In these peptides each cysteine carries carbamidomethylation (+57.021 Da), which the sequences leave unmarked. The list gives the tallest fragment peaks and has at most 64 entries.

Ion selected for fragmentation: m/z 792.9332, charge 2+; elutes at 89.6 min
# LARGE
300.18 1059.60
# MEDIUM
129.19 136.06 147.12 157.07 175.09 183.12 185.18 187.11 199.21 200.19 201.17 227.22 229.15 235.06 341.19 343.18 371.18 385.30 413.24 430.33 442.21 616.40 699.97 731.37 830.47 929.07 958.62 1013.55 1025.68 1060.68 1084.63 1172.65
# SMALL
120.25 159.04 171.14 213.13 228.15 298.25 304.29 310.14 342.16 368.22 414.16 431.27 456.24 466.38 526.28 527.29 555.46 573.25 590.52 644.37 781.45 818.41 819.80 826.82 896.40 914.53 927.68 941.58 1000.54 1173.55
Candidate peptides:
* IDALLTQVDADLAAR | 0.99
Calculated mass: 1583.8519 Da
Matched intensity: 51%
Backbone bonds with an ion: 10 of 14
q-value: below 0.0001
Observed mass: 1583.852 Da
Order not shown by the fragments: I1-D2, A10-D11, L12-A14
Peak labels: y1 at 175.09; y4 at 430.33; y6 at 616.40; y7 at 731.37; y8 at 830.47; y9 at 958.62; y10 at 1059.60; y11 at 1172.65; b2 at 229.15; b3 at 300.18; b4 at 413.24; b5 at 526.28; y1-H2O at 157.07; y5-H2O at 527.29; a4 at 385.30; a9 or y9-NH3 at 941.58; b4 isotope at 414.16; y4 isotope at 431.27; y10 isotope at 1060.68; y11 isotope at 1173.55

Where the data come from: The sample was obtained from Mycolicibacterium smegmatis. Experimental condition: material: whole cells; medium: Middlebrook 7H9; time: mid-exponential phase (OD600 0.8); genotype: wild type. Digestion protease: trypsin. What were the spectra measured on? Orbitrap Fusion. Fragments were measured at unit resolution, so match them within 0.5 m/z.